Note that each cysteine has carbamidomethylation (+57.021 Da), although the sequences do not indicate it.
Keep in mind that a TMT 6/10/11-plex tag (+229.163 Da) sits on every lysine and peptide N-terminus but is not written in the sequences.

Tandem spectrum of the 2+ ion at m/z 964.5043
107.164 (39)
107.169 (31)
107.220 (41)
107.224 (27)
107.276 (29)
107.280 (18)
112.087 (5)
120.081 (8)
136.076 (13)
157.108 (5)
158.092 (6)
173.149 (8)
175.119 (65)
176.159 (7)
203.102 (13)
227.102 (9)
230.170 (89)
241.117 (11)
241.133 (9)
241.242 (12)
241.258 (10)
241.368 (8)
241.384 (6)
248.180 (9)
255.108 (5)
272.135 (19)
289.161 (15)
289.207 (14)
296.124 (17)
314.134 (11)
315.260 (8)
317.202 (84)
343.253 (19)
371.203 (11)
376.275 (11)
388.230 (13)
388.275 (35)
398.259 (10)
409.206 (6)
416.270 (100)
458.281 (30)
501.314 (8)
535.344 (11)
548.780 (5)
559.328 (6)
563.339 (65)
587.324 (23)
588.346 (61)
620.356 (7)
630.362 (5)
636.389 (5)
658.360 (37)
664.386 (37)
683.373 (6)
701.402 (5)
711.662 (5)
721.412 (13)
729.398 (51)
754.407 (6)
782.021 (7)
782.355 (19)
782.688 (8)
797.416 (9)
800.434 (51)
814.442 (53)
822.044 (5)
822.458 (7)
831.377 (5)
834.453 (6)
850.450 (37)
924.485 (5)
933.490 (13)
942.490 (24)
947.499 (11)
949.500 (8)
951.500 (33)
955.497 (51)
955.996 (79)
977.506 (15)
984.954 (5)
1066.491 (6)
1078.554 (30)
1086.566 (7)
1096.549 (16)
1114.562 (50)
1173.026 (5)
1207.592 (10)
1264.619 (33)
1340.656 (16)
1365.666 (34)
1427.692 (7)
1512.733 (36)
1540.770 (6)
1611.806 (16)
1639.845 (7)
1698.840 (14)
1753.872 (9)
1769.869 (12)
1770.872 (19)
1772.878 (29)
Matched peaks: b2 at 416.27; cleaved tag at 230.17; b1 at 317.20; parent-NH3^2 at 956.00; b3 at 563.34; y1 at 175.12; y5 at 588.35; y7 at 814.44; parent-H2O^2 at 955.50; b8 at 1114.56; b4 at 664.39; b6 at 850.45; y13 at 1512.73; a2 at 388.28; y12 at 1365.67; y11 at 1264.62; b7 at 951.50; y9 at 1078.55; y2-NH3 at 272.14; internal PES-H2O at 296.12; y14 at 1611.81; b8-H2O at 1096.55; b10 at 1340.66; y8 at 977.51; y2 at 289.16; a1 at 289.21; y3 at 388.23; Y immonium at 136.08; b7-H2O at 933.49; b5 at 721.41; internal PES at 314.13; y3-NH3 at 371.20; a3 at 535.34; y10 at 1207.59; b2-H2O at 398.26; b14 at 1753.87; y7-NH3 at 797.42; internal PE at 227.10; y4 at 501.31; F immonium at 120.08; a6 at 822.46; b13 at 1639.85; b11 at 1427.69; a8 at 1086.57; b12 at 1540.77; y1-NH3 at 158.09; R-NH3 immonium at 112.09; y1-H2O at 157.11; a4 at 636.39
Best hit: SVFTGETYPESIVNR
Assignment confidence: very high, 99%
PTMs: only the fixed ones | Formula: C83[13C]4H135N20[15N]O28 | Calculated monoisotopic mass: 1926.9890 Da | Intensity explained: 63% | Backbone bonds with an ion: 13 of 14 | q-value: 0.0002 | Protein: Type I-C CRISPR-associated protein Cas8c/Csd1 (cas8c, A0ABX6NI11) | Observed mass: 1926.994 Da | Residues whose order the peaks leave open: P9-E10

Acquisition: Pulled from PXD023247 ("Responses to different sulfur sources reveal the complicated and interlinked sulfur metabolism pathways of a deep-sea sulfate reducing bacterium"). Sample species: Oceanidesulfovibrio marinus. Conditions of this sample: run type: fraction series; strain: CS1; material: cells. Protease used: trypsin. Measured on Q Exactive Plus (HCD).